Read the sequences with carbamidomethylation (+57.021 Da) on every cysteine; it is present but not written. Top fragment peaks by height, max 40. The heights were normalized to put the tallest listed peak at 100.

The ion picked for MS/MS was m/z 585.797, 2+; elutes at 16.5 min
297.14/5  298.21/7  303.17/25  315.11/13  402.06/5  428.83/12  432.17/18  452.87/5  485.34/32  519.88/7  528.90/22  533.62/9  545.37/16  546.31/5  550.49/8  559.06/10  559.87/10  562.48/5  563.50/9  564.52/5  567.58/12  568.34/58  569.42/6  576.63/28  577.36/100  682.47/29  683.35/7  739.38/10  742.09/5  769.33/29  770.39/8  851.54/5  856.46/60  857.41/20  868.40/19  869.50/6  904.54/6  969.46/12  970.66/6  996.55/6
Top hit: NSLSSHLEQR
Chance of being right: 99%
Runners-up: nothing close
Mods: none; Molecular formula: C47H79N17O18; Share of listed intensity explained: 62%; Protein: Serine protease HtrA-like (SAV1023, Q99V70); Location: 65-74; Measured neutral mass: 1169.579 Da; Residues the ladder does not order: none
Peak annotations: y2 (303.17), y3 (432.17), y4 (545.37), y5 (682.47), y6 (769.33), y7 (856.46), y7^2 (428.83), y8 (969.46), y8^2 (485.34), y9^2 (528.90), b3 (315.11), b4 (402.06), b7 (739.38), b8 (868.40), b9 (996.55), y9-H2O^2 (519.88), b3-H2O (297.14), b3-NH3 (298.21), p-H2O^2 (576.63), y4 M+1 (546.31), y5 M+1 (683.35), y6 M+1 (770.39), y7 M+1 (857.41), b8 M+1 (869.50), y8 M+1 (970.66)

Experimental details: Sample from Staphylococcus aureus subsp. aureus str. Newman. The sample: strain: Newman; material: cells; medium: chemically defined medium without methionine; treatment: methionine addition after methionine deprivation; dose: 10 mM methionine; time: 240 min after methionine addition; method: Orbitrap Elite, label-free. Proteins were digested with trypsin. Peptides were fragmented with CID. Fragment tolerance: 0.5 m/z.